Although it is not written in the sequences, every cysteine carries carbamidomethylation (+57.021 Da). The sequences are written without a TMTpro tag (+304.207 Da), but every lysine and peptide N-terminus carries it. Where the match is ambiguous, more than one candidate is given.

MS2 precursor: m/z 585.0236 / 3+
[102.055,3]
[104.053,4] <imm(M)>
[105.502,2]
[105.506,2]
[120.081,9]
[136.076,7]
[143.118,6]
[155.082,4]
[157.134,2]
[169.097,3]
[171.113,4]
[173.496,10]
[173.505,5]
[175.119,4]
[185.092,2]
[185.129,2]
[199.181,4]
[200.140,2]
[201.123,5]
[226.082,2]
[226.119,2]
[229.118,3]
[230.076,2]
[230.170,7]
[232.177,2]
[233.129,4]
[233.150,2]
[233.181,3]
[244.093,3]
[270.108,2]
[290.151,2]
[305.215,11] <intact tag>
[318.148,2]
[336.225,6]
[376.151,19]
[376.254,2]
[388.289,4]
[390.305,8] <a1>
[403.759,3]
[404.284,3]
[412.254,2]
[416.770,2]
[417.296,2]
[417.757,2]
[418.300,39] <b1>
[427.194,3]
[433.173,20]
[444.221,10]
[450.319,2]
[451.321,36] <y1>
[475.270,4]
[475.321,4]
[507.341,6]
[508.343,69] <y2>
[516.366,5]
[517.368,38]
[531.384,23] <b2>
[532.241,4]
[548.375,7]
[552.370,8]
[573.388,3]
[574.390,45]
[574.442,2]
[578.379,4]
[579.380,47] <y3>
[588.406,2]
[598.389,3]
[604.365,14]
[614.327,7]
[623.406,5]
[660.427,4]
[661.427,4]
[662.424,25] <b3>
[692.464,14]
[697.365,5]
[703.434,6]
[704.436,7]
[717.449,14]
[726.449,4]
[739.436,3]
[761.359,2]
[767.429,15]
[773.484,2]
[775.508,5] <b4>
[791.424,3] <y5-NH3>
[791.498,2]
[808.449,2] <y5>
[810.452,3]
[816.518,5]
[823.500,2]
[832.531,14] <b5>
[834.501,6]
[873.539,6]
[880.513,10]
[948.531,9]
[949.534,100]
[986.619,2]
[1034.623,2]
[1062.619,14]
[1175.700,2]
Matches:
1. LLMLGLDNAGK (prob. 99%)
Precursor mass error: +1.4 ppm
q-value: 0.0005
From protein: ADP-ribosylation factor-like protein 2 (Arl2, Q9D0J4)
Protein positions: 19-29
Organism: Mus musculus
Probably mixed in: LVGPYDILAGK [z=3] - b2 = 517.368 | b3 = 574.390 | y4 = 692.464 | b6 = 949.534 | b7 = 1062.619 | b8 = 1175.700

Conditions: The sample originates from Mus musculus. Enzyme: trypsin. Instrument = Orbitrap Fusion; fragmentation = HCD.